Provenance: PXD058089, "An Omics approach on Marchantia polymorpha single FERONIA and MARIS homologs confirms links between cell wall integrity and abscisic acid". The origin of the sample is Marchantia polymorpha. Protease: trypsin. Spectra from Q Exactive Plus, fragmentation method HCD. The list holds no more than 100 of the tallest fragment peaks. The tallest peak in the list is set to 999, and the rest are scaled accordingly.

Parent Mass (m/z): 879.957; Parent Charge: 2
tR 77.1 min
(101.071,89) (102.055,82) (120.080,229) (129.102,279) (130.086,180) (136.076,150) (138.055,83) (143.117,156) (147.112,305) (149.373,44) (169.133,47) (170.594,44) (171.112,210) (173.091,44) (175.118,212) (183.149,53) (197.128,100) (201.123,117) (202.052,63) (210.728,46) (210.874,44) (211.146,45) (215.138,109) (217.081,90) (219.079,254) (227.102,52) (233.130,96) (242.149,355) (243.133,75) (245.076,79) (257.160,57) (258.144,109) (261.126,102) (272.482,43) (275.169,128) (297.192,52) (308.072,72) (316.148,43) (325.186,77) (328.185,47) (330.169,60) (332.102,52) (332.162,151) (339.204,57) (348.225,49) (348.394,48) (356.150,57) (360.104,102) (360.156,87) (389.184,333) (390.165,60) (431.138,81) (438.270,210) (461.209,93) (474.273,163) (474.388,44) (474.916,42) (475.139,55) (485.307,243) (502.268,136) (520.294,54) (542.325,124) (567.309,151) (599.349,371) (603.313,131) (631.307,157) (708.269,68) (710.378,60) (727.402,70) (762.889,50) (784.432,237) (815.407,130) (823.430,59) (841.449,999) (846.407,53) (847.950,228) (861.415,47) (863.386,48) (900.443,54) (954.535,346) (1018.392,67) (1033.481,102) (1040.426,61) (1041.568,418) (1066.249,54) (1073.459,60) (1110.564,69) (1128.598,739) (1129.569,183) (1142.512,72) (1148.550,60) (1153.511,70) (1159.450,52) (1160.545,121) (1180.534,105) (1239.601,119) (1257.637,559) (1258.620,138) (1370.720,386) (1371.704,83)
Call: GIAM[Oxidation]LESSLGGQGGPLQK
Certainty: confident, 99%
PTMs: oxidation on M4
Elemental formula: C74H127N21O26S
Monoisotopic mass: 1757.8982 Da
Cleavages seen: 15 of 17
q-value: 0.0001
From protein: Mitochondrial fission 1 protein (Mp_5g02260, A0AAF6BE34)
Protein positions: 65-82
Measured neutral mass: 1757.899 Da
What each peak is: {"841.449": "y9+", "1128.598": "y12+", "1257.637": "y13+", "1041.568": "y11+", "1370.720": "y14+", "599.349": "y6+", "242.149": "b3+", "954.535": "y10+", "389.184": "b4+", "147.112": "y1+", "129.102": "y1-H2O+", "219.079": "AM[Oxidation] internal", "485.307": "y4+", "784.432": "y8+", "847.950": "precursor-CH4SO++", "171.112": "b2+", "438.270": "b5-CH4SO+", "130.086": "y1-NH3+", "474.273": "a5+", "631.307": "b6+", "143.117": "a2+", "567.309": "b6-CH4SO+", "332.162": "IAM[Oxidation] internal", "502.268": "b5+", "603.313": "a6+", "275.169": "y2+", "542.325": "y5+", "1160.545": "b12+", "201.123": "SL internal", "258.144": "y2-NH3+", "215.138": "LE-CO internal", "261.126": "M[Oxidation]L internal", "233.130": "M[Oxidation]L-CO internal", "217.081": "ES internal", "101.071": "immonium Q", "102.055": "immonium E", "325.186": "b4-CH4SO+", "243.133": "LE internal", "727.402": "y7+", "390.165": "M[Oxidation]LE internal", "710.378": "y7-NH3+", "339.204": "PLQ internal", "257.160": "y2-H2O+", "900.443": "b9-H2O+"}